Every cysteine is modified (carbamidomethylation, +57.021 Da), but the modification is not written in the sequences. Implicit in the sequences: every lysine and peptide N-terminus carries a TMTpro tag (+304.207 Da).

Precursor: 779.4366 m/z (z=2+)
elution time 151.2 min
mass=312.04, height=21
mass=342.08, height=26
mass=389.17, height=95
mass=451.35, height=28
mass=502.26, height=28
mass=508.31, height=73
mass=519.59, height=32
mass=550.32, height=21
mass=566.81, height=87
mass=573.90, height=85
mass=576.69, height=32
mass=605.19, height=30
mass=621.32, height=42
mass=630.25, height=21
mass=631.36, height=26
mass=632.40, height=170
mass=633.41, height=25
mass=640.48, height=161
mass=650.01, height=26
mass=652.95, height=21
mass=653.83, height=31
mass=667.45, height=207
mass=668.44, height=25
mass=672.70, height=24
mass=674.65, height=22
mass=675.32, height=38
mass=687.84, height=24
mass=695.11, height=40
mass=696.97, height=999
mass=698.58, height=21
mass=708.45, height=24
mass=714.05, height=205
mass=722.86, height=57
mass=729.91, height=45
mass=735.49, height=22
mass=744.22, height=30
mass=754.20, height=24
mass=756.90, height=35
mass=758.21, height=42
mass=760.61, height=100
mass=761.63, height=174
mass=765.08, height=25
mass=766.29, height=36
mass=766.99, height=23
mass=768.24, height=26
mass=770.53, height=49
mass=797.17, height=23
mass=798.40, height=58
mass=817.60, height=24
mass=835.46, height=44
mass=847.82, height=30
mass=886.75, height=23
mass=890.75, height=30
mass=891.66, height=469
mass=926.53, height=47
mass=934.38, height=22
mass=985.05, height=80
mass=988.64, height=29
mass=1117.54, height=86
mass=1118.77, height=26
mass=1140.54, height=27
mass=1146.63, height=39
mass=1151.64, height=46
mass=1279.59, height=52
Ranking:
1. LTLQMPYQLF	0.99
PTMs: only the fixed ones
Precursor error: -0.7 ppm
Share of listed intensity explained: 29%
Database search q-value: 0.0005
Protein match: Cytosolic 10-formyltetrahydrofolate dehydrogenase (Aldh1l1, Q8R0Y6)
Organism: Mus musculus
Residues whose order the peaks leave open: Q8-F10
Peak labels:
- y5, 667.45
- y6, 798.40
- y7, 926.53
- y9, 1140.54
- b2, 519.59
- b3, 632.40
- b4, 760.61
- b5, 891.66
- b6, 988.64
- b7, 1151.64
- y3-H2O, 389.17
- b3 13C, 633.41
- y5 13C, 668.44

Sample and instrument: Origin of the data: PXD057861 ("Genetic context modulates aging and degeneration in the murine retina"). The sample was taken from Mus musculus. Sample details: material: retina; mixed conditions: nine mouse strains at 4, 12 and 18 months, both sexes, plus pooled carrier channel. For digestion, trypsin was used. Instrument = Orbitrap Eclipse; fragmentation = CID. Expect fragment mass errors of up to 0.5 m/z.